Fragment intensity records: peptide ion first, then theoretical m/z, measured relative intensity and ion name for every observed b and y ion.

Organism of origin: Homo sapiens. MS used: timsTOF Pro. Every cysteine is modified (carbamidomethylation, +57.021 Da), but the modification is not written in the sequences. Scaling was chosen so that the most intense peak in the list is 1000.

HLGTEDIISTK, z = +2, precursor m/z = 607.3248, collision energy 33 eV
mass=248.1605, height=542 [y2]
mass=251.1503, height=1000 [b2]
mass=335.1925, height=568 [y3]
mass=409.2194, height=347 [b4]
mass=448.2766, height=415 [y4]
mass=538.2620, height=441 [b5]
mass=561.3607, height=441 [y5]
mass=653.2889, height=729 [b6]
mass=676.3876, height=85 [y6]
mass=766.3730, height=491 [b7]
mass=805.4302, height=458 [y7]
mass=879.4570, height=831 [b8]
mass=906.4778, height=415 [y8]
mass=963.4993, height=441 [y9]
mass=966.4891, height=517 [b9]
mass=1067.5367, height=254 [b10]
mass=1076.5834, height=212 [y10]

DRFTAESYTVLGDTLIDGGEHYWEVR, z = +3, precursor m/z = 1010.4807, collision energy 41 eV
mass=403.2299, height=257 [y3]
mass=419.2037, height=92 [b3]
mass=509.7407, height=550 [y7²⁺]
mass=536.2407, height=707 [b9²⁺]
mass=566.7621, height=504 [y9²⁺]
mass=585.7749, height=917 [b10²⁺]
mass=589.3093, height=321 [y4]
mass=624.2756, height=771 [y10²⁺]
mass=642.3170, height=220 [b11²⁺]
mass=670.8277, height=734 [b12²⁺]
mass=680.8177, height=1000 [y11²⁺]
mass=720.3311, height=101 [b6]
mass=728.3412, height=468 [b13²⁺]
mass=737.3597, height=862 [y12²⁺]
mass=752.3726, height=542 [y5]
mass=778.8650, height=367 [b14²⁺]
mass=807.3632, height=404 [b7]
mass=835.4070, height=624 [b15²⁺]
mass=845.3970, height=688 [y14²⁺]
mass=889.4315, height=266 [y6]
mass=930.4498, height=523 [y16²⁺]
mass=949.4625, height=486 [b17²⁺]
mass=970.4265, height=202 [b8]
mass=979.9839, height=110 [y17²⁺]
mass=1018.4741, height=927 [y7]
mass=1071.4741, height=312 [b9]
mass=1075.4956, height=202 [y8]
mass=1132.5171, height=449 [y9]
mass=1139.5348, height=257 [b21²⁺]
mass=1155.5555, height=670 [y20²⁺]
mass=1170.5426, height=101 [b10]
mass=1221.0664, height=101 [b22²⁺]
mass=1247.5439, height=376 [y10]
mass=1255.5953, height=707 [y22²⁺]
mass=1340.6481, height=92 [b12]
mass=1360.6281, height=220 [y11]
mass=1379.6534, height=147 [y24²⁺]
mass=1669.8068, height=202 [b15]

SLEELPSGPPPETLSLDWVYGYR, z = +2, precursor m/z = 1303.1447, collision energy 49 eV
mass=395.2037, height=1000 [y3]
mass=459.2086, height=427 [b4]
mass=558.2671, height=471 [y4]
mass=572.2926, height=846 [b5]
mass=657.3355, height=279 [y5]
mass=669.3454, height=81 [b6]
mass=756.3774, height=309 [b7]
mass=813.3989, height=368 [b8]
mass=843.4148, height=177 [y6]
mass=910.4517, height=684 [b9]
mass=958.4418, height=368 [y7]
mass=1071.5258, height=368 [y8]
mass=1104.5571, height=360 [b11]
mass=1158.5579, height=265 [y9]
mass=1334.6475, height=250 [b13]

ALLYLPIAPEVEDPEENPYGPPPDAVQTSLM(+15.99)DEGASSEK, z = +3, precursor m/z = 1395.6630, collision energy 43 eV
mass=298.2125, height=252 [b3]
mass=363.1874, height=308 [y3]
mass=450.2195, height=626 [y4]
mass=461.2758, height=944 [b4]
mass=521.2566, height=533 [y5]
mass=574.3599, height=832 [b5]
mass=578.2780, height=832 [y6]
mass=671.4127, height=112 [b6]
mass=699.8063, height=636 [y13²⁺]
mass=707.3206, height=467 [y7]
mass=784.4968, height=673 [b7]
mass=822.3476, height=720 [y8]
mass=855.5339, height=1000 [b8]
mass=939.4253, height=271 [y18²⁺]
mass=952.5866, height=112 [b9]
mass=969.3830, height=580 [y9]
mass=987.9517, height=832 [y19²⁺]
mass=1016.4624, height=467 [y20²⁺]
mass=1081.6292, height=402 [b10]
mass=1082.4670, height=533 [y10]
mass=1146.5205, height=467 [y22²⁺]
mass=1169.4990, height=103 [y11]
mass=1180.6976, height=514 [b11]
mass=1203.5419, height=477 [y23²⁺]
mass=1270.5468, height=93 [y12]
mass=1381.1108, height=467 [y26²⁺]
mass=1398.6053, height=393 [y13]
mass=1424.7672, height=93 [b13]
mass=1503.1456, height=477 [y28²⁺]
mass=1552.6798, height=355 [y29²⁺]
mass=1665.7275, height=551 [y31²⁺]

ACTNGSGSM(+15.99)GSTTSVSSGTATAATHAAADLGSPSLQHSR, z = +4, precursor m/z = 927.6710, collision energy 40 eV
mass=232.0750, height=458 [b2]
mass=399.2099, height=542 [y3]
mass=412.7223, height=393 [y7²⁺]
mass=484.7491, height=252 [y9²⁺]
mass=541.2911, height=691 [y10²⁺]
mass=598.8046, height=617 [y11²⁺]
mass=634.3231, height=1000 [y12²⁺]
mass=669.8417, height=561 [y13²⁺]
mass=727.3846, height=486 [y6]
mass=824.4373, height=477 [y7]
mass=859.9321, height=645 [y17²⁺]
mass=895.4506, height=458 [y18²⁺]
mass=911.4694, height=93 [y8]
mass=945.9745, height=393 [y19²⁺]
mass=968.4908, height=336 [y9]
mass=981.4930, height=458 [y20²⁺]
mass=1032.0168, height=374 [y21²⁺]
mass=1060.5276, height=383 [y22²⁺]
mass=1104.0436, height=580 [y23²⁺]
mass=1147.5596, height=215 [y24²⁺]
mass=1197.0939, height=448 [y25²⁺]
mass=1240.6099, height=439 [y26²⁺]
mass=1267.6389, height=234 [y12]

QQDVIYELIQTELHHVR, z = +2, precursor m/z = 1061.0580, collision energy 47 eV
mass=411.2463, height=548 [y3]
mass=471.2198, height=786 [b4]
mass=548.3052, height=500 [y4]
mass=584.3038, height=1000 [b5]
mass=661.3893, height=428 [y5]
mass=747.3672, height=679 [b6]
mass=790.4318, height=369 [y6]
mass=876.4098, height=476 [b7]
mass=891.4796, height=667 [y7]
mass=989.4938, height=167 [b8]
mass=1019.5381, height=583 [y8]
mass=1102.5779, height=262 [b9]
mass=1132.6222, height=536 [y9]
mass=1537.8121, height=464 [y12]

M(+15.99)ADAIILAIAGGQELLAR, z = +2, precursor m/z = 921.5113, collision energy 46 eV
mass=219.0798, height=118 [b2]
mass=246.1561, height=139 [y2]
mass=334.1067, height=629 [b3]
mass=359.2401, height=211 [y3]
mass=405.1439, height=887 [b4]
mass=472.3242, height=259 [y4]
mass=518.2279, height=875 [b5]
mass=601.3668, height=139 [y5]
mass=631.3120, height=710 [b6]
mass=729.4254, height=127 [y6]
mass=744.3961, height=440 [b7]
mass=786.4468, height=157 [y7]
mass=815.4332, height=322 [b8]
mass=843.4683, height=729 [y8]
mass=914.5054, height=1000 [y9]
mass=928.5172, height=120 [b9]
mass=999.5543, height=162 [b10]
mass=1027.5895, height=306 [y10]
mass=1056.5758, height=58 [b11]
mass=1098.6266, height=815 [y11]
mass=1211.7107, height=301 [y12]
mass=1324.7947, height=171 [y13]
mass=1437.8788, height=107 [y14]
mass=1508.9159, height=25 [y15]